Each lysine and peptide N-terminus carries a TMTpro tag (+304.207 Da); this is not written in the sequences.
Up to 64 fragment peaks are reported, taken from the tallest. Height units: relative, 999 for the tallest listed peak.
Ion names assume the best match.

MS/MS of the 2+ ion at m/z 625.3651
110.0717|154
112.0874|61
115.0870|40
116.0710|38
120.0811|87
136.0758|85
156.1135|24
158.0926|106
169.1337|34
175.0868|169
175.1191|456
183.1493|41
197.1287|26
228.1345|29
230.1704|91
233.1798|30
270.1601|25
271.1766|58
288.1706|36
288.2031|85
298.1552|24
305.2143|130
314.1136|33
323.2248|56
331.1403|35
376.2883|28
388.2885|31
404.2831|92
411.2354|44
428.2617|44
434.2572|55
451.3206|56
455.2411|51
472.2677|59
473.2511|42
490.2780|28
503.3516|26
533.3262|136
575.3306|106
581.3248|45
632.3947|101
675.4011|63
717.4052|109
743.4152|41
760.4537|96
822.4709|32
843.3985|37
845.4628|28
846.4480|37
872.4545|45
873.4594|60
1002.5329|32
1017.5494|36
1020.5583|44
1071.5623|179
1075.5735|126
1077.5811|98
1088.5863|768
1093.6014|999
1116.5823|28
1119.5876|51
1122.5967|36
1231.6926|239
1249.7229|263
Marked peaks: 175.12 -> y1 +R, 288.20 -> y2 +L, 490.28 -> y3 +W[Oxidation], 717.41 -> y5 +VQ, 846.45 -> y6 +E, 404.28 -> b1 +V, 533.33 -> b2 +E, 632.39 -> b3 +V, 760.45 -> b4 +Q, 158.09 -> y1-NH3, 271.18 -> y2-NH3, 472.27 -> y3-H2O, 473.25 -> y3-NH3, 376.29 -> a1, 1249.72 -> p, 112.09 -> Imm-R-NH3, 305.21 -> intact tag
Peptide candidates:
  VEVQW[Oxidation]LR, probability 90%
Modified residues: oxidation on W5 | Monoisotopic mass: 1248.7151 Da | Intensity explained: 30% | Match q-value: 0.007 | Protein: Titin (TTN, Q8WZ42) | Taxon: Homo sapiens | Observed mass: 1248.716 Da | Order not shown by the fragments: none

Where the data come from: The sample derives from Homo sapiens. The proteins had been digested by trypsin. Spectra from Q Exactive HF-X. These are deconvoluted peaks, so an ion of higher charge, the precursor included, can appear at its 1+ m/z.